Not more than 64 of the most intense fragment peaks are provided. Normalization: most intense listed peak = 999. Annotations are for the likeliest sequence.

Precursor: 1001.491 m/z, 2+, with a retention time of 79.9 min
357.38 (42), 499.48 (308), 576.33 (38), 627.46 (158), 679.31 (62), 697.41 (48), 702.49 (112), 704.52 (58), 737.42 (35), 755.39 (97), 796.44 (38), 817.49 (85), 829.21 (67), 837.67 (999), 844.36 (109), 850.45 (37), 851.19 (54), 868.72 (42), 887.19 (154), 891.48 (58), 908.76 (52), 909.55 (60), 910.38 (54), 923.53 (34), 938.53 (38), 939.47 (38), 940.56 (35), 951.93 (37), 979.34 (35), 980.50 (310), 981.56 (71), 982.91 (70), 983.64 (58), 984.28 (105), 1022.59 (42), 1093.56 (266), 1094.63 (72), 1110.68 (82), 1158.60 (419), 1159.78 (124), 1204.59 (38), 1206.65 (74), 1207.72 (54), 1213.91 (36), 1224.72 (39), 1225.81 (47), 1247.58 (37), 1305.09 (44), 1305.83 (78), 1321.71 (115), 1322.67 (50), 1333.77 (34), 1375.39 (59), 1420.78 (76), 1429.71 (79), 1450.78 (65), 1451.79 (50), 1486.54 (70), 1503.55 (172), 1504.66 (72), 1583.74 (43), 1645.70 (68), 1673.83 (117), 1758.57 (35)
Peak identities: 499.48 y(4), 627.46 y(6) +GA, 755.39 y(7) +Q, 868.72 y(8) +L, 1110.68 y(10) +QN, 1225.81 y(11) +D, 1429.71 y(13) +GF, 1673.83 y(15) +PF, 837.67 y(15)(2+), 887.19 y(16)(2+) +V, 1247.58 b(11), 1503.55 b(14) +QGA, 737.42 y(7)-H2O, 850.45 y(8)-H2O, 1093.56 y(10)-NH3, 1486.54 b(14)-NH3, 1583.74 b(15)-NH3, 1094.63 y(10)-NH3 isotope, 1504.66 b(14) isotope
Assignment: NDVPFGFDQNLQGAPINR
Estimated probability: 99%
Modifications: none | Formula: C88H132N26O28 | Theoretical neutral mass: 2000.9704 Da | Intensity explained: 47% | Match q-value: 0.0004 | Protein: SED5-binding protein 2 (SFB2, P53953) | Residues: 193-210 | Taxon: Saccharomyces cerevisiae | Order not shown by the fragments: N1-D2, P4-F5, G6-F7, Q9-N10, G13-A14, P15-R18

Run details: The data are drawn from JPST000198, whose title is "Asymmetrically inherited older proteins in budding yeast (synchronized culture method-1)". The sample material stems from Saccharomyces cerevisiae. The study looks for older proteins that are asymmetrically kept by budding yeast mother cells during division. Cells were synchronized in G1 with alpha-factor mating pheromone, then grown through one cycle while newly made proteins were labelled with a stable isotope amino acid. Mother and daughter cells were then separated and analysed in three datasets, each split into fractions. Conditions of this sample: material: mother cells; treatment: alpha-factor synchronization; time: one cell cycle after G1 release; fraction: fraction 2. The protease used was trypsin. The measurements were made on LTQ Orbitrap. Fragments were measured at unit resolution, so match them within 0.5 m/z.